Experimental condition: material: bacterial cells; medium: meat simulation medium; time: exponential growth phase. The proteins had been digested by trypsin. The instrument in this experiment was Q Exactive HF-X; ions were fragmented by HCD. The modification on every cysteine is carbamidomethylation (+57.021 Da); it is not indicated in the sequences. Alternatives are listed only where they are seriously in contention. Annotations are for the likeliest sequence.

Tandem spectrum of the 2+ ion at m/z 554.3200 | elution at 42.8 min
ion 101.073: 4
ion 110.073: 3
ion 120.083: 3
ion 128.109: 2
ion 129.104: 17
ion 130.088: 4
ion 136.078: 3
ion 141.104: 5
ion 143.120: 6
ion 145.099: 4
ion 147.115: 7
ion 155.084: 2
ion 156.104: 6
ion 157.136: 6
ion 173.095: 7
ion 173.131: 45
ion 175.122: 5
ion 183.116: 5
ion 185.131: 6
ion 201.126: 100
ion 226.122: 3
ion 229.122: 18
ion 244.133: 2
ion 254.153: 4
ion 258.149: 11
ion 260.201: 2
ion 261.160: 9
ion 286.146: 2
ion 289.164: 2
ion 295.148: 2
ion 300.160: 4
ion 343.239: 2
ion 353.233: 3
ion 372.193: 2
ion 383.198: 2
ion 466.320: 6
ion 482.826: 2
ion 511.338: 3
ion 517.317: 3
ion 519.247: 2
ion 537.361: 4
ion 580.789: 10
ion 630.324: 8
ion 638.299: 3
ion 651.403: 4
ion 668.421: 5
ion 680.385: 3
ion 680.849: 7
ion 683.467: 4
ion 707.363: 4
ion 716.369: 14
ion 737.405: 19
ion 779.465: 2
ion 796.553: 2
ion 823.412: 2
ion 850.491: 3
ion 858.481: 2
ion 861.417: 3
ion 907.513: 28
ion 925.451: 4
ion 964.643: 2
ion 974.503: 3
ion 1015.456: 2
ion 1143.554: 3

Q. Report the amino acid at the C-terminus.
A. The residue is arginine (R).

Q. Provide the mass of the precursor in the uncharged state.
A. Computed: 1106.625 Da. Method: (m/z − 1.00728) × 2.

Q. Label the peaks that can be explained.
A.
- y1, 175.122
- y4, 517.317
- y5, 680.385
- y6, 737.405
- y7, 850.491
- y8, 907.513
- b2, 201.126
- b3, 258.149
- b2-18, 183.116
- a2, 173.131
- Imm-Q, 101.073
- Imm-Y, 136.078

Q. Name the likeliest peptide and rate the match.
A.
#1 TVGIGYTLQR - firm, 99%

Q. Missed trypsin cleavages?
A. No site was missed.

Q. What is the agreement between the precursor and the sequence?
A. The expected m/z is 554.3115, making the error +15.4 ppm.